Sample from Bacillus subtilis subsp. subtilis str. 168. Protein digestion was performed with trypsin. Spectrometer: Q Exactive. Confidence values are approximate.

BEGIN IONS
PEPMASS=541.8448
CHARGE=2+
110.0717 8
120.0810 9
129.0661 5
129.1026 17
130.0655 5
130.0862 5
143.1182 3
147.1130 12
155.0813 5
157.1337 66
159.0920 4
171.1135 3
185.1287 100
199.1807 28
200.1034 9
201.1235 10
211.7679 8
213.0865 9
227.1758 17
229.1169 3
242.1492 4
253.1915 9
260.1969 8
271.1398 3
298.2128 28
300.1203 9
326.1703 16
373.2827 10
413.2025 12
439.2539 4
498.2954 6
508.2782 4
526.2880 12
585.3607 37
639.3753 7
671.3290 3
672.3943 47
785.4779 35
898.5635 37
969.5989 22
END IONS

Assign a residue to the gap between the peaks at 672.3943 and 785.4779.
Measured gap 113.0836 versus residue mass 113.0841: a match to leucine or isoleucine (L/I).

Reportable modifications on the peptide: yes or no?
No modification to report.

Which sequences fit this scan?
IALLSPDLLK (99%)

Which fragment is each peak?
129.1026 → y1-H2O+
130.0862 → y1-NH3+
147.1130 → y1+
157.1337 → a2+
185.1287 → b2+
199.1807 → int. LL-CO
201.1235 → int. LS
213.0865 → int. PD
227.1758 → int. LL
229.1169 → int. DL
260.1969 → y2+
298.2128 → b3+
300.1203 → int. SPD
326.1703 → int. PDL
373.2827 → y3+
413.2025 → int. LSPD
439.2539 → int. PDLL
585.3607 → y5+
672.3943 → y6+
785.4779 → y7+
898.5635 → y8+
969.5989 → y9+

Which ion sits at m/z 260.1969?
The signal at m/z 260.1969 is annotated y2+: the last 2 residues (LK), charge 1+.

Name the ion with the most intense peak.
That's b2+ at m/z 185.1287, in other words the first 2 residues (IA), charge 1+.

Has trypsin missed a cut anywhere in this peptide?
Missed cleavages: none.

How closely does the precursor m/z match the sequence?
Against the calculated m/z of 541.8446, the error is +0.3 ppm.